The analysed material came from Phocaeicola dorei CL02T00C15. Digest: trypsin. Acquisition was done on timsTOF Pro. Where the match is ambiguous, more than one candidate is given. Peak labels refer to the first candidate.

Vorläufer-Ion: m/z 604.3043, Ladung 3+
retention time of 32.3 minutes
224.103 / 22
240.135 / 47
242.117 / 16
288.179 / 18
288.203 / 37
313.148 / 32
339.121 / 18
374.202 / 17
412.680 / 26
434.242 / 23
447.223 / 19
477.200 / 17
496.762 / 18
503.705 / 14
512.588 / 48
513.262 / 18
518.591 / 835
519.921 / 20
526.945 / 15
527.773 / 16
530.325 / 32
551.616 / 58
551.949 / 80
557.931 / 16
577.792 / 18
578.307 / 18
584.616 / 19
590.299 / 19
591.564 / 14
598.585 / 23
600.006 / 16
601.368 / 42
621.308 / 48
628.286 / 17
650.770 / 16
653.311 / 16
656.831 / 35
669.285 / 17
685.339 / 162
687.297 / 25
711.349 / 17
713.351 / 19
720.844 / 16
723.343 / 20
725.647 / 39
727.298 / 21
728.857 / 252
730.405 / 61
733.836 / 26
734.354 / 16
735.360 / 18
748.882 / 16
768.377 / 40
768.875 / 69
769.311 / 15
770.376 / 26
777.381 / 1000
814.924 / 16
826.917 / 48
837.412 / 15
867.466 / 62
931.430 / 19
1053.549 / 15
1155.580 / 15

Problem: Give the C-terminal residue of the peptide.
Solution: R, that is, arginine.

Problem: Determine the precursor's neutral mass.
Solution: The calculation (m/z − 1.00728) × 3 returns 1809.891 Da.

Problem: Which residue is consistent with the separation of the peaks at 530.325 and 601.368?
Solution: A residue mass of 71.037, that of alanine (A), matches the observed gap of 71.043.

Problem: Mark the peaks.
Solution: 288.203 = y2 +LR, 530.325 = y4 +LE, 601.368 = y5 +A, 730.405 = y6 +E, 867.466 = y7 +H, 434.242 = y7++, 1053.549 = y9 +GE, 577.792 = y10++ +T, 621.308 = y11++ +S, 656.831 = y12++ +A, 685.339 = y13++ +G, 728.857 = y14++ +S, 777.381 = y15++ +P, 518.591 = y15+++, 826.917 = y16++ +V, 551.616 = y16+++, 768.377 = y15-H2O++, 768.875 = y15-NH3++, 240.135 = b3-H2O, 313.148 = internal PSGA, 551.949 = y16+++ M+1

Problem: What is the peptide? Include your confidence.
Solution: ASVPSGASTGEHEALELR (confident)